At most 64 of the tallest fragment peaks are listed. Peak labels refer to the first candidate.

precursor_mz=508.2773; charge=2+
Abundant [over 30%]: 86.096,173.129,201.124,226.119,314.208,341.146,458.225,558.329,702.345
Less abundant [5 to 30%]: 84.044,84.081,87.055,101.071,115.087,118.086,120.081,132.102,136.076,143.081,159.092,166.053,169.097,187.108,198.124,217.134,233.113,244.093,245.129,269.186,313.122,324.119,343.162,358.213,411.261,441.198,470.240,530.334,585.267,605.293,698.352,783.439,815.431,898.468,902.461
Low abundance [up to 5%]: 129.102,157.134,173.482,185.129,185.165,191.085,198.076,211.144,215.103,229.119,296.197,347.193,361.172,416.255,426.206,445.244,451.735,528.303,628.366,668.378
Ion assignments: y4 at 458.23; a2 at 173.13; immonium L/I at 86.10; b2 at 201.12; y6 at 702.35; PQ internal at 226.12; b3 at 314.21; b5 at 558.33; PQD internal at 341.15; y2 at 233.11; y1 at 118.09; PF-CO internal at 217.13; y4-NH3 at 441.20; PF internal at 245.13; y7 at 815.43; b7 at 783.44; PFPQD internal at 585.27; b8 at 898.47; y5 at 605.29; b4 at 411.26; immonium F at 120.08; immonium Q-NH3 at 84.04; PFPQ internal at 470.24; PQ-CO internal at 198.12; a5 at 530.33; y3-H2O at 343.16; immonium Q at 101.07; LPF internal at 358.21; QD internal at 244.09; b3-H2O at 296.20; y3 at 361.17; LP internal at 211.14; y2-H2O at 215.10
Likeliest peptide: SLLPFPQDV, probability 0.99
Mods: none | Formula: C48H74N10O14 | Backbone bonds with an ion: 7 of 8 | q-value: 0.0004 | Protein: Aryl hydrocarbon receptor (AHR, P35869) | Protein positions: 52-60 | Residues whose order the peaks leave open: S1-L2

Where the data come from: Material from Homo sapiens was analysed. Sample conditions: run type: fraction series; strain: SK-N-MC expressing HLA-A*02:01; material: cells; health: Ewing sarcoma; treatment: interferon gamma; dose: 100 IU/mL; time: 24 h; extract: HLA class I peptides (bb7.2 immunoprecipitation); fraction: 10. Keep in mind that nobody digested this sample with a protease before measuring it. The spectra come from Orbitrap Fusion, and fragmentation was by HCD.